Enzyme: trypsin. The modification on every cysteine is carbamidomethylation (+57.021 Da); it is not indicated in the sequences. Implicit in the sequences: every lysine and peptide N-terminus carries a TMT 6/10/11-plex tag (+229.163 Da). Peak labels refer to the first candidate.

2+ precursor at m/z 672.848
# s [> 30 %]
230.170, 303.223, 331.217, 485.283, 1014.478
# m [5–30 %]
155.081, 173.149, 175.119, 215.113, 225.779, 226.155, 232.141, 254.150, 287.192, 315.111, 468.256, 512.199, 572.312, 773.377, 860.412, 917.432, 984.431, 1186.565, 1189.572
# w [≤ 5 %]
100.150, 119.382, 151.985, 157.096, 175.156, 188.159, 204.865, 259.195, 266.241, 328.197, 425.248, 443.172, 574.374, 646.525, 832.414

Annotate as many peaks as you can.
175.119 y1+, 232.141 y2+, 572.312 y6+, 917.432 y9+, 331.217 b1+, 485.283 b3+, 773.377 b5+, 860.412 b6+, 1014.478 b8+, 215.113 y2-NH3+, 468.256 y5-NH3+, 303.223 a1+, 832.414 a6+, 155.081 internal PG, 157.096 internal GV, 254.150 internal PGV, 315.111 internal PGC, 443.172 internal PGCQ, 230.170 intact tag

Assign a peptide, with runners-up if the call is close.
TPGCQSPGVGR
Assignment confidence: 99%

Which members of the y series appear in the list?
y1, y2, y6 and y9.